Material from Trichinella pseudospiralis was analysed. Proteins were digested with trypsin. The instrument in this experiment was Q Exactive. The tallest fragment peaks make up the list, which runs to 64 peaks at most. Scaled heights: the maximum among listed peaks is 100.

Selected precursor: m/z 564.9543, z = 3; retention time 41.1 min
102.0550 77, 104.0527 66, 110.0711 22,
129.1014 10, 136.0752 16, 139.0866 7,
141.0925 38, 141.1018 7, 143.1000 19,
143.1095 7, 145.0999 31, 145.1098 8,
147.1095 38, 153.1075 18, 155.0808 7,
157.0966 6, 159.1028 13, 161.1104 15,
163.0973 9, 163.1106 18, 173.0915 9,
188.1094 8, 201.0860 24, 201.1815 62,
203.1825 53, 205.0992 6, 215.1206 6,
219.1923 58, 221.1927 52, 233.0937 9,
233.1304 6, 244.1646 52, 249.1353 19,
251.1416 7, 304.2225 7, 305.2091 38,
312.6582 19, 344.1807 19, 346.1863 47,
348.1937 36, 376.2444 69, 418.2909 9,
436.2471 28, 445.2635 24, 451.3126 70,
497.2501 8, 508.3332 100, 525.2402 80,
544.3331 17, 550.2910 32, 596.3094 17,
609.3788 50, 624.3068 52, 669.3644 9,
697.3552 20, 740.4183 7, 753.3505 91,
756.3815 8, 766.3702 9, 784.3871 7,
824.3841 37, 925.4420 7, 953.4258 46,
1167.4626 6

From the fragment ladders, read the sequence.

Converting the precursor at m/z 564.9543 (3+) to neutral mass gives 1691.841 Da.

y ladder as read from the C-terminus, with water plus a proton (19.018) as the base:
y1 451.3126: +432.2948 = K(+304.21)
y2 508.3332: +57.0206 = G
y3 609.3788: +101.0456 = T
y4 740.4183: +131.0395 = M
From the last y ion up to MH+: 952.43 = an unresolved gap

b ladder as read from the N-terminus, with a proton (1.007) as the base:
b1 376.2444: +375.2371 = A with the terminal +304.21
b2 525.2402: +148.9958 = C(+45.99)
b3 624.3068: +99.0666 = V
b4 753.3505: +129.0437 = E
b5 824.3841: +71.0336 = A
b6 953.4258: +129.0417 = E

Match: (itraq8)-AC(mmts)VEAEMTGK(itraq8), calculated mass 1691.851 Da.

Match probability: 99%
Annotated peaks:
451.3126	y1
508.3332	y2
609.3788	y3
740.4183	y4
376.2444	b1
525.2402	b2
624.3068	b3
753.3505	b4
824.3841	b5
953.4258	b6
497.2501	a2
596.3094	a3
102.0550	immonium E
104.0527	immonium M
305.2091	intact tag